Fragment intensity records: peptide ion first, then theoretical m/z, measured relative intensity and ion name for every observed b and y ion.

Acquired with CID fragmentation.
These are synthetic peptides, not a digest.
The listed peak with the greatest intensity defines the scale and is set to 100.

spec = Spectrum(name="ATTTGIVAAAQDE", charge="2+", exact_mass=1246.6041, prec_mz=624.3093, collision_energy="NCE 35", msms=[
    (173.092, 1, "b2"),
    (263.087, 7, "y2"),
    (274.140, 1, "b3"),
    (375.187, 1, "b4"),
    (391.146, 8, "y3"),
    (432.209, 1, "b5"),
    (462.183, 36, "y4"),
    (533.220, 34, "y5"),
    (545.293, 57, "b6"),
    (604.257, 59, "y6"),
    (644.361, 32, "b7"),
    (703.326, 100, "y7"),
    (715.398, 26, "b8"),
    (786.436, 35, "b9"),
    (816.410, 2, "y8"),
    (857.473, 12, "b10"),
    (873.431, 3, "y9"),
    (974.479, 2, "y10"),
    (985.531, 11, "b11"),
    (1075.527, 1, "y11"),
    (1100.558, 5, "b12")
])

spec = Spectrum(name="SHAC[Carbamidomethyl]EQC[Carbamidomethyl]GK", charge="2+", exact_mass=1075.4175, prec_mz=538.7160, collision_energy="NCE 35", msms=[
    (204.134, 5, "y2"),
    (225.098, 57, "b2"),
    (296.135, 16, "b3"),
    (357.137, 3, "b6++"),
    (391.152, 7, "y6++"),
    (456.166, 9, "b4"),
    (495.200, 15, "y8++"),
    (585.209, 6, "b5"),
    (621.266, 8, "y5"),
    (713.267, 13, "b6"),
    (781.297, 28, "y6"),
    (852.334, 100, "y7"),
    (873.298, 3, "b7")
])

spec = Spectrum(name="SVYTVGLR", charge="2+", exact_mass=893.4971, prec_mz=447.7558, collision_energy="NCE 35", msms=[
    (175.119, 3, "y1"),
    (187.108, 37, "b2"),
    (222.650, 1, "y4++"),
    (273.174, 1, "y5++"),
    (288.203, 4, "y2"),
    (345.224, 1, "y3"),
    (350.171, 11, "b3"),
    (354.706, 42, "y6++"),
    (404.240, 1, "y7++"),
    (444.293, 1, "y4"),
    (451.219, 3, "b4"),
    (545.341, 30, "y5"),
    (550.287, 10, "b5"),
    (607.309, 2, "b6"),
    (708.404, 100, "y6"),
    (720.393, 2, "b7"),
    (807.472, 1, "y7")
])

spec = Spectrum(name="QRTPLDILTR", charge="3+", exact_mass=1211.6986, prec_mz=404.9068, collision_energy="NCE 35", msms=[
    (138.587, 1, "y2++"),
    (143.087, 2, "b2++"),
    (175.119, 6, "y1"),
    (193.611, 1, "b3++"),
    (195.129, 3, "y3++"),
    (242.137, 15, "b4++"),
    (251.671, 18, "y4++"),
    (276.167, 54, "y2"),
    (285.167, 31, "b2"),
    (298.679, 28, "b5++"),
    (309.184, 10, "y5++"),
    (356.193, 31, "b6++"),
    (386.215, 23, "b3"),
    (389.251, 100, "y3"),
    (412.735, 23, "b7++"),
    (414.253, 4, "y7++"),
    (464.777, 6, "y8++"),
    (469.277, 12, "b8++"),
    (483.267, 3, "b4"),
    (502.335, 32, "y4"),
    (519.801, 4, "b9++"),
    (542.827, 5, "y9++"),
    (596.352, 14, "b5"),
    (617.362, 49, "y5"),
    (711.378, 27, "b6"),
    (730.446, 1, "y6"),
    (824.462, 5, "b7"),
    (827.499, 1, "y7")
])

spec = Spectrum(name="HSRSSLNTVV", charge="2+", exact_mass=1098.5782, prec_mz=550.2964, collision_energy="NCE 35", msms=[
    (217.155, 1, "y2"),
    (225.098, 1, "b2"),
    (278.135, 1, "b5++"),
    (318.202, 1, "y3"),
    (334.677, 1, "b6++"),
    (381.199, 1, "b3"),
    (391.699, 2, "b7++"),
    (432.245, 1, "y4"),
    (442.223, 38, "b8++"),
    (481.767, 1, "y9++"),
    (491.757, 100, "b9++"),
    (555.263, 1, "b5"),
    (632.361, 1, "y6"),
    (668.347, 2, "b6"),
    (719.393, 1, "y7"),
    (782.390, 3, "b7"),
    (875.495, 1, "y8"),
    (883.438, 3, "b8"),
    (962.527, 5, "y9"),
    (982.506, 1, "b9")
])

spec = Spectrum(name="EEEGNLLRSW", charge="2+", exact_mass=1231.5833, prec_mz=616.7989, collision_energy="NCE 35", msms=[
    (205.097, 20, "y1"),
    (259.092, 6, "b2"),
    (292.129, 50, "y2"),
    (388.135, 3, "b3"),
    (423.235, 1, "y7++"),
    (445.157, 1, "b4"),
    (448.230, 100, "y3"),
    (471.238, 2, "b8++"),
    (487.756, 11, "y8++"),
    (514.754, 19, "b9++"),
    (552.278, 2, "y9++"),
    (559.199, 9, "b5"),
    (561.314, 77, "y4"),
    (672.284, 8, "b6"),
    (674.398, 29, "y5"),
    (785.368, 8, "b7"),
    (788.441, 8, "y6"),
    (845.463, 16, "y7"),
    (941.469, 31, "b8"),
    (974.505, 16, "y8"),
    (1028.501, 19, "b9"),
    (1103.548, 1, "y9")
])